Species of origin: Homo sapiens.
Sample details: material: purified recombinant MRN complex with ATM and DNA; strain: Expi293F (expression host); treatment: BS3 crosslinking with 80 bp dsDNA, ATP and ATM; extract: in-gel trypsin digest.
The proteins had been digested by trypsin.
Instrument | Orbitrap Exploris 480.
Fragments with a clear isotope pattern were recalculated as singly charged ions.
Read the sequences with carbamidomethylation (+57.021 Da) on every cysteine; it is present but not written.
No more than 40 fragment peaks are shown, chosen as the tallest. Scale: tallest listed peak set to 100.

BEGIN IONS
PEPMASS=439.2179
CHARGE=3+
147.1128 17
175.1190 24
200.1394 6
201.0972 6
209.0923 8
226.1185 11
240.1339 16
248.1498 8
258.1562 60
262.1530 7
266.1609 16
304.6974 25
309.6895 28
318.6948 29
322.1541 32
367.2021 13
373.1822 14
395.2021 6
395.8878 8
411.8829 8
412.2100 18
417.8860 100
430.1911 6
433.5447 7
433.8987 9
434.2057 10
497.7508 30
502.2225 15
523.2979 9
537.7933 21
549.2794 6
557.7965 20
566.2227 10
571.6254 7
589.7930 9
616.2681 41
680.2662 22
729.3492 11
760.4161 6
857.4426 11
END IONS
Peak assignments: {"175.1190": "y1 +R", "322.1541": "y2 +M[+15.9949]", "566.2227": "y4 +ED", "680.2662": "y5 +N", "589.7930": "y9++", "266.1609": "b2 +HK", "395.2021": "b3 +E", "523.2979": "b4 +K", "262.1530": "b4++", "318.6948": "b5++ +I", "497.7508": "b8++ +NED", "258.1562": "y2-CH4SO", "373.1822": "y3-CH4SO", "502.2225": "y4-CH4SO", "616.2681": "y5-CH4SO", "729.3492": "y6-CH4SO", "857.4426": "y7-CH4SO", "557.7965": "y9-CH4SO++", "248.1498": "b2-H2O", "309.6895": "b5-H2O++", "417.8860": "p-CH4SO+++", "433.5447": "p-NH3+++"}
Peptide matches: {"HKEKINEDM[+15.9949]R": "99%"}
Modifications: oxidation on M9
Precursor error: -2.4 ppm
Backbone bonds with an ion: 8 of 9
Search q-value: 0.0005
Protein: DNA repair protein RAD50 (RAD50, Q92878)
Location: 993-1002
Taxon: Homo sapiens